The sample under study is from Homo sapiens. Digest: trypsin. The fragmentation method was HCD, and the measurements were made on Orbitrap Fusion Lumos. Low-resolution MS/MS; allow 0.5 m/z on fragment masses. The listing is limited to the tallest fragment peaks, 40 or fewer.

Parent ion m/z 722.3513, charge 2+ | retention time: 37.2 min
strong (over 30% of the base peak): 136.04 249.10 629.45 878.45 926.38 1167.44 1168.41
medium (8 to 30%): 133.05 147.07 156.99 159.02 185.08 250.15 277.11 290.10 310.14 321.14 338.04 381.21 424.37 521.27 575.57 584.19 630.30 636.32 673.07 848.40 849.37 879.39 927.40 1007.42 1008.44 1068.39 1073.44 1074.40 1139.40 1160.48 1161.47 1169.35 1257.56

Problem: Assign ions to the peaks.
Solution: imm. Y = 136.04, y1+ = 147.07, a2+ = 159.02, y2+ = 310.14, y3+ = 381.21, y11++ = 629.45, y12++ = 673.07, y8+ = 926.38, y8+ M+1 = 927.40, y9+ = 1073.44, y9+ M+1 = 1074.40, y10+ = 1160.48, y10+ M+1 = 1161.47, y11+ = 1257.56

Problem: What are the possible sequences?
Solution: VSPSFSQNCLAYK
How sure: 99%